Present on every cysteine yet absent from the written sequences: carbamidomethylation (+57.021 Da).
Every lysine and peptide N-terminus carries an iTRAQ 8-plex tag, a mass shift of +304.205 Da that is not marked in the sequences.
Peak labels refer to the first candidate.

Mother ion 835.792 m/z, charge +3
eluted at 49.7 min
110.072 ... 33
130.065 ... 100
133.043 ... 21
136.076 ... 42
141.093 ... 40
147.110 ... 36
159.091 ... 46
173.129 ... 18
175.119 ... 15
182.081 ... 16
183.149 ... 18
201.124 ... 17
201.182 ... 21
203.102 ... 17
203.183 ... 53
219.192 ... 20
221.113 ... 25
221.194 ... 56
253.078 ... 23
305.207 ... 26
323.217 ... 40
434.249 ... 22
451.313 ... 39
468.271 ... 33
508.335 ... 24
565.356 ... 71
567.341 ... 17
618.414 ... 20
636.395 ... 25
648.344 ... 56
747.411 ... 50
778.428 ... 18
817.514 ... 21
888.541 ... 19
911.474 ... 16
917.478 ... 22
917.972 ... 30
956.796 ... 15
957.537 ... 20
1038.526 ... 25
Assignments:
| m/z | ion |
|---|---|
| 221.11 | y2 |
| 618.41 | b3 |
| 817.51 | b6 |
| 888.54 | b7 |
| 203.10 | y2-H2O |
Top hit: TLVAGAASSQEQLAVAAQNAVTT (confidence 60%) / another sequence or form (confidence 40%)
Observed mass: 2504.354 Da

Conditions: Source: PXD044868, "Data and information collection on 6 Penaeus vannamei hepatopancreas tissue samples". The origin of the sample is Penaeus vannamei. Sample conditions: material: hepatopancreas; treatment: white spot syndrome virus infection; time: 12 h post infection. Proteolysis: trypsin. For these measurements the instrument was Q Exactive HF.